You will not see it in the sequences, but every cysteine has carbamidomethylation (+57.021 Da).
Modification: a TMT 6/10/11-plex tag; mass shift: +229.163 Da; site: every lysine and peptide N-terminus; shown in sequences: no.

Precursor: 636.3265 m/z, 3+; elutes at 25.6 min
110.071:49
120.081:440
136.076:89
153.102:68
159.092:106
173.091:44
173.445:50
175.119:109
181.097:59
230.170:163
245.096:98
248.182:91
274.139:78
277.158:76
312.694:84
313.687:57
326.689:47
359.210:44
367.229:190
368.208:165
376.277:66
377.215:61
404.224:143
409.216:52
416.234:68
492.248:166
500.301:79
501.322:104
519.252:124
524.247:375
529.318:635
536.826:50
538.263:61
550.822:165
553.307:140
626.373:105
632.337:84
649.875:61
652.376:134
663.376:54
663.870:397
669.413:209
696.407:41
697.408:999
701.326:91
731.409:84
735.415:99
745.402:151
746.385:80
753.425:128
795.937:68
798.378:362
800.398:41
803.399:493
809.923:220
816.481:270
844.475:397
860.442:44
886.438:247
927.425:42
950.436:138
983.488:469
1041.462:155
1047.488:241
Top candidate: HWVTINEPYEFSR (99%)
Modified residues: only the fixed ones; Molecular formula: C86[13C]4H128N21[15N]O24; Precursor mass error: +0.0 ppm; Observed mass: 1905.958 Da; Residues the ladder does not order: F11-S12
Assignments: 120.081 -> Imm-F, 798.378 -> y6, 367.229 -> b1, 368.208 -> b4-H2O²⁺, 230.170 -> intact tag, 1041.462 -> y8, 553.307 -> b2, 652.376 -> b3, 753.425 -> b4, 175.119 -> y1, 159.092 -> Imm-W, 735.415 -> b4-H2O, 701.326 -> y5, 136.076 -> Imm-Y, 277.158 -> b2²⁺, 377.215 -> b4²⁺, 538.263 -> y4, 409.216 -> y3, 110.071 -> Imm-H, 326.689 -> b3²⁺, 927.425 -> y7

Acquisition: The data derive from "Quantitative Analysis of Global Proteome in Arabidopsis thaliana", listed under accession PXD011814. The specimen is from Arabidopsis thaliana. Sample conditions: material: seedling. The protease here was trypsin. Spectra were acquired by HCD fragmentation; the instrument was Q Exactive.